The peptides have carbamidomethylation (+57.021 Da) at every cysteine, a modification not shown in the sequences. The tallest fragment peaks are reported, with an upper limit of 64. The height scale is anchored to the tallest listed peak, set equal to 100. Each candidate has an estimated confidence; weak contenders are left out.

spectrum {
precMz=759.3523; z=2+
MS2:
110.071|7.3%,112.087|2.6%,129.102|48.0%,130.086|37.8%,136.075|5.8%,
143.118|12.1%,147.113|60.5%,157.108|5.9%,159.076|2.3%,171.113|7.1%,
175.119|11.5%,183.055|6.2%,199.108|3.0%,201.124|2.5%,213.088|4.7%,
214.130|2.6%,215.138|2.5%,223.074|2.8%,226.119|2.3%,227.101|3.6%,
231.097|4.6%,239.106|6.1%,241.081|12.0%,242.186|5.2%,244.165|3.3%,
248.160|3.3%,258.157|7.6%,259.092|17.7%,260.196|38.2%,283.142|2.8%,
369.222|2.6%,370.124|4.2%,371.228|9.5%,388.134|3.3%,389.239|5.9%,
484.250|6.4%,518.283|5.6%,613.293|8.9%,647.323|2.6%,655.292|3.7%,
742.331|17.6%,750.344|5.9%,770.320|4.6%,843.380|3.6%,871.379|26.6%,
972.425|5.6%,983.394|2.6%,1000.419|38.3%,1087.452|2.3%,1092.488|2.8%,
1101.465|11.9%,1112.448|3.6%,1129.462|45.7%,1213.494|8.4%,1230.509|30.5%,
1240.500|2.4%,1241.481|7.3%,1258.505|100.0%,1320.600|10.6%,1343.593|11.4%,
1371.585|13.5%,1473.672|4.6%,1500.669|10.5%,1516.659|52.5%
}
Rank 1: RTPEEEEEEEIK
Confidence in the match: very high
Theoretical neutral mass: 1516.6893 Da | Error: +0.5 ppm | Explained intensity: 76% | Bond coverage: 9 of 11 | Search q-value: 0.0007 | Measured neutral mass: 1516.690 Da | Stretches of unproven order: R1-T2, P3-E4
Fragment assignments: imm(R-NH3) 112.087; y1-H2O+ 129.102; y1-NH3+ 130.086; y1+ 147.113; TP-CO internal 171.113; TP internal 199.108; PE internal 227.101; EE-CO internal 231.097; EE-H2O internal 241.081; y2-H2O+ 242.186; b2+ 258.157; EE internal 259.092; y2+ 260.196; EEE-H2O internal 370.124; y3-H2O+ 371.228; EEE internal 388.134; y3+ 389.239; b4+ 484.250; y4+ 518.283; b5+ 613.293; y5+ 647.323; b6+ 742.331; precursor-H2O++ 750.344; a7+ 843.380; b7+ 871.379; a8+ 972.425; b8-NH3+ 983.394; b8+ 1000.419; a9+ 1101.465; b9+ 1129.462; a10+ 1230.509; b10-H2O+ 1240.500; b10-NH3+ 1241.481; b10+ 1258.505; y11-H2O+ 1343.593; b11+ 1371.585

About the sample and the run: Organisms in this study: Spodoptera frugiperda and Trichoplusia ni. Conditions of this sample: strain: Sf21; material: cells; extract: tryptic peptides, high pH reversed-phase prefractionated; method: MaxQuant Andromeda peak list, HCD FTMS. The digestion used trypsin. Where isotope peaks gave a fragment's charge, it was converted to its singly charged m/z.